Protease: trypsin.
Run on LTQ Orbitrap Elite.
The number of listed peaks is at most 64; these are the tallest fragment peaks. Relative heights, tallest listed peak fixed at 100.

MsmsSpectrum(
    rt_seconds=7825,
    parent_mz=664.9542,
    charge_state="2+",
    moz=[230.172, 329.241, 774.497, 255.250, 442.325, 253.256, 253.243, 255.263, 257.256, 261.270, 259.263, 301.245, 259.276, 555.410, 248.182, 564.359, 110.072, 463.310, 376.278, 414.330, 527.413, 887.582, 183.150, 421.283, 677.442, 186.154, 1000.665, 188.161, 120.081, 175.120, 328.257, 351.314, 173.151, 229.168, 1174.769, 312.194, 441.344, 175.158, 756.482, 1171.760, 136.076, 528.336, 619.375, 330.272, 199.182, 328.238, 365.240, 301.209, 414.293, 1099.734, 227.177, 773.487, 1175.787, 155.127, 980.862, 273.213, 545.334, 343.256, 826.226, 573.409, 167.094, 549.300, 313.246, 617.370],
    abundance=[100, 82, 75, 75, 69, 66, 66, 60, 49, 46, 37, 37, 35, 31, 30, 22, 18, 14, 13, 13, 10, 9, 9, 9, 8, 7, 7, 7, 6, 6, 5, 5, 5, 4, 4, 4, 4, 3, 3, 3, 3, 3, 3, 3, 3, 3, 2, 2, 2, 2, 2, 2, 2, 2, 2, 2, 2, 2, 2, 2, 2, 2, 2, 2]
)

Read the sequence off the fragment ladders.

Taking the precursor at m/z 664.9542 with its charge of 2+, we get a neutral mass of 1327.894 Da.

y series, C-terminal residue first, counted from water plus a proton (19.018):
y1 376.278: +357.260 = K(+229.16)
y2 463.310: +87.032 = S
y3 564.359: +101.049 = T
y4 677.442: +113.083 = L/I
y5 774.497: +97.055 = P
y6 887.582: +113.085 = L/I
y7 1000.665: +113.083 = L/I
What remains between the final y ion and the whole peptide (MH+)? 328.24 = V with the terminal +229.16

b series | from N-terminus | start H+ (1.007):
b1 329.241: +328.234 = V with the terminal +229.16
b2 442.325: +113.084 = L/I
b3 555.410: +113.085 = L/I

The matching sequence is (+229.16)-VIIPLTSK(+229.16), which has a calculated mass of 1327.884 Da. These steps cannot tell L from I.

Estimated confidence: high
Fragment assignments: 230.172 is whole tag; 301.245 is a1; 312.194 is int(PLT); 329.241 is b1; 376.278 is y1; 414.330 is a2; 442.325 is b2; 463.310 is y2; 527.413 is a3; 555.410 is b3; 564.359 is y3; 677.442 is y4; 756.482 is y5-H2O; 774.497 is y5; 887.582 is y6; 1000.665 is y7